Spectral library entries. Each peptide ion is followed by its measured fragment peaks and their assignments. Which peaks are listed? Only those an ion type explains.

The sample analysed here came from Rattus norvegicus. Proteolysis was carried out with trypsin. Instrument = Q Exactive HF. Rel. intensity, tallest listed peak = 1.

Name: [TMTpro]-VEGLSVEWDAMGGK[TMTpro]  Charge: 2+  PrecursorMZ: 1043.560
#1 159.092 | 0.01 (W immonium)
#2 305.215 | 0.11 (whole tag)
#3 376.288 | 0.09 (a1)
#4 404.283 | 0.23 (b1)
#5 451.320 | 0.10 (y1)
#6 505.331 | 0.02 (a2)
#7 508.342 | 0.10 (y2)
#8 533.326 | 0.15 (b2)
#9 565.363 | 0.25 (y3)
#10 590.347 | 0.12 (b3)
#11 675.437 | 0.08 (a4)
#12 696.404 | 0.15 (y4)
#13 703.432 | 0.20 (b4)
#14 762.469 | 0.02 (a5)
#15 767.441 | 0.31 (y5)
#16 772.454 | 0.06 (b5-H2O)
#17 790.464 | 0.20 (b5)
#18 861.537 | 0.03 (a6)
#19 864.453 | 0.01 (y6-H2O)
#20 871.521 | 0.11 (b6-H2O)
#21 882.468 | 0.16 (y6)
#22 889.532 | 0.12 (b6)
#23 990.581 | 0.02 (a7)
#24 1018.575 | 0.26 (b7)
#25 1068.548 | 0.20 (y7)
#26 1176.660 | 0.03 (a8)
#27 1179.580 | 0.03 (y8-H2O)
#28 1197.590 | 0.17 (y8)
#29 1204.654 | 0.06 (b8)
#30 1296.660 | 0.06 (y9)
#31 1301.675 | 0.02 (b9-H2O)
#32 1319.682 | 0.26 (b9)
#33 1365.681 | 0.01 (y10-H2O)
#34 1383.691 | 0.13 (y10)
#35 1390.720 | 0.13 (b10)
#36 1493.766 | 0.01 (a11)
#37 1496.782 | 0.02 (y11)
#38 1521.760 | 0.07 (b11)
#39 1553.797 | 0.08 (y12)
#40 1578.782 | 0.03 (b12)
#41 1635.801 | 0.02 (b13)
#42 1664.829 | 0.02 (y13-H2O)
#43 1682.838 | 0.08 (y13)
#44 2086.115 | 1.00 (precursor)
Probability: 99%

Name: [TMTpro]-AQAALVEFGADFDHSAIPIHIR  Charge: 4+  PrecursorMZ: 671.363
#1 110.071 | 0.13 (H immonium)
#2 120.081 | 0.16 (F immonium)
#3 175.119 | 0.09 (y1)
#4 185.165 | 0.05 (internal LV-CO)
#5 201.123 | 0.04 (internal VE-CO)
#6 205.097 | 0.02 (internal FG)
#7 213.160 | 0.03 (internal LV)
#8 225.098 | 0.02 (internal HS)
#9 229.118 | 0.06 (internal VE)
#10 244.093 | 0.03 (internal GAD)
#11 251.151 | 0.02 (internal IH)
#12 253.093 | 0.02 (internal DH)
#13 288.203 | 0.04 (y2)
#14 305.215 | 0.02 (whole tag)
#15 348.203 | 0.02 (internal PIH)
#16 348.257 | 0.02 (a1)
#17 376.252 | 0.07 (b1)
#18 391.161 | 0.03 (internal FGAD)
#19 400.162 | 0.01 (internal FDH)
#20 408.236 | 0.03 (y3-NH3)
#21 409.219 | 0.01 (internal HSAI)
#22 425.262 | 0.08 (y3)
#23 504.310 | 0.27 (b2)
#24 538.346 | 0.03 (y4)
#25 547.352 | 0.03 (a3)
#26 575.347 | 0.60 (b3)
#27 635.399 | 0.68 (y5)
#28 646.385 | 1.00 (b4)
#29 731.473 | 0.03 (a5)
#30 748.483 | 0.12 (y6)
#31 759.469 | 0.57 (b5)
#32 819.520 | 0.19 (y7)
#33 858.537 | 0.07 (b6)
#34 888.543 | 0.01 (y8-H2O)
#35 889.528 | 0.02 (y8-NH3)
#36 906.552 | 0.37 (y8)
#37 987.580 | 0.05 (b7)
#38 1025.600 | 0.04 (y9-H2O)
#39 1026.588 | 0.01 (y9-NH3)
#40 1043.611 | 0.30 (y9)
#41 1140.626 | 0.02 (y10-H2O)
#42 1158.639 | 0.14 (y10)
#43 1287.696 | 0.02 (y11-H2O)
#44 1305.706 | 0.10 (y11)
#45 1402.721 | 0.02 (y12-H2O)
#46 1420.734 | 0.10 (y12)
#47 1491.771 | 0.06 (y13)
#48 1530.779 | 0.06 (y14-H2O)
#49 1548.792 | 0.25 (y14)
#50 1677.846 | 0.05 (y15-H2O)
#51 1695.860 | 0.27 (y15)
#52 1806.891 | 0.14 (y16-H2O)
#53 1824.903 | 0.16 (y16)
#54 1905.962 | 0.02 (y17-H2O)
#55 1923.971 | 0.09 (y17)
#56 2037.054 | 0.02 (y18)
Probability: 99%

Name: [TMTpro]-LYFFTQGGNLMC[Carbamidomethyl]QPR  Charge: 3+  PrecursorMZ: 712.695
#1 120.081 | 1.00 (F immonium)
#2 136.076 | 0.07 (Y immonium)
#3 158.092 | 0.02 (y1-NH3)
#4 172.072 | 0.02 (internal GN)
#5 175.119 | 0.05 (y1)
#6 186.087 | 0.02 (internal QG)
#7 212.103 | 0.02 (internal TQ-H2O)
#8 221.128 | 0.02 (internal FT-CO)
#9 229.093 | 0.03 (internal GGN)
#10 230.114 | 0.06 (internal TQ)
#11 231.113 | 0.05 (internal FT-H2O)
#12 249.124 | 0.02 (internal FT)
#13 255.145 | 0.09 (y2-NH3)
#14 272.172 | 0.18 (y2)
#15 287.135 | 0.02 (internal TQG)
#16 289.097 | 0.03 (internal C[Carbamidomethyl]Q)
#17 292.079 | 0.02 (internal MC[Carbamidomethyl])
#18 305.215 | 0.05 (whole tag)
#19 342.177 | 0.02 (internal GGNL)
#20 390.304 | 0.06 (a1)
#21 400.230 | 0.06 (y3)
#22 418.299 | 0.27 (b1)
#23 543.235 | 0.02 (y4-NH3)
#24 553.367 | 0.05 (a2)
#25 560.261 | 0.25 (y4)
#26 581.362 | 0.65 (b2)
#27 674.275 | 0.02 (y5-NH3)
#28 691.302 | 0.40 (y5)
#29 700.436 | 0.14 (a3)
#30 728.431 | 0.88 (b3)
#31 804.385 | 0.16 (y6)
#32 847.503 | 0.11 (a4)
#33 875.499 | 0.35 (b4)
#34 901.402 | 0.03 (y7-NH3)
#35 918.428 | 0.11 (y7)
#36 948.549 | 0.02 (a5)
#37 958.422 | 0.03 (y8-NH3)
#38 958.536 | 0.10 (b5-H2O)
#39 975.451 | 0.20 (y8)
#40 976.547 | 0.12 (b5)
#41 1015.445 | 0.09 (y9-NH3)
#42 1032.472 | 0.64 (y9)
#43 1086.594 | 0.02 (b6-H2O)
#44 1104.604 | 0.03 (b6)
#45 1143.505 | 0.13 (y10-NH3)
#46 1143.607 | 0.02 (b7-H2O)
#47 1160.530 | 0.19 (y10)
#48 1161.630 | 0.04 (b7)
#49 1218.653 | 0.01 (b8)
#50 1244.551 | 0.02 (y11-NH3)
#51 1261.577 | 0.10 (y11)
#52 1332.691 | 0.02 (b9)
#53 1445.776 | 0.04 (b10)
Probability: 99%

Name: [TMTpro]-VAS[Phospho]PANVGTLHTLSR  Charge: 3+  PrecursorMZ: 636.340
#1 110.071 | 0.25 (H immonium)
#2 141.102 | 0.05 (internal PA-CO)
#3 158.092 | 0.02 (y1-NH3)
#4 169.097 | 0.04 (internal PA)
#5 175.119 | 0.20 (y1)
#6 186.123 | 0.10 (internal NV-CO)
#7 214.118 | 0.04 (internal NV)
#8 239.114 | 0.03 (internal HT)
#9 245.124 | 0.03 (y2-NH3)
#10 262.151 | 0.05 (y2)
#11 283.140 | 0.05 (internal PAN)
#12 298.168 | 0.06 (y5-H2O²⁺)
#13 305.214 | 0.20 (whole tag)
#14 352.198 | 0.03 (internal TLH)
#15 375.235 | 0.05 (y3)
#16 376.288 | 0.06 (a1)
#17 404.282 | 0.29 (b1)
#18 442.751 | 0.07 (y8²⁺)
#19 475.319 | 0.07 (b2)
#20 476.282 | 0.24 (y4)
#21 483.276 | 0.02 (y9-H2O²⁺)
#22 492.284 | 0.04 (y9²⁺)
#23 544.341 | 0.79 (b3-H3PO4)
#24 595.330 | 0.04 (y5-H2O)
#25 613.341 | 0.47 (y5)
#26 641.393 | 0.31 (b4-H3PO4)
#27 642.318 | 0.04 (b3)
#28 703.382 | 0.02 (y14-H3PO4²⁺)
#29 712.430 | 0.20 (b5-H3PO4)
#30 726.425 | 0.17 (y6)
#31 782.413 | 0.03 (a5)
#32 809.460 | 0.03 (y7-H2O)
#33 810.403 | 0.07 (b5)
#34 826.472 | 0.54 (b6-H3PO4)
#35 866.483 | 0.11 (y8-H2O)
#36 867.470 | 0.04 (y8-NH3)
#37 884.493 | 1.00 (y8)
#38 924.450 | 0.06 (b6)
#39 925.537 | 0.02 (b7-H3PO4)
#40 965.549 | 0.02 (y9-H2O)
#41 983.561 | 0.27 (y9)
#42 1079.594 | 0.03 (y10-H2O)
#43 1080.583 | 0.02 (y10-NH3)
#44 1097.607 | 0.26 (y10)
#45 1168.643 | 0.04 (y11)
#46 1265.692 | 0.04 (y12)
#47 1405.750 | 0.05 (y14-H3PO4)
Probability: 99%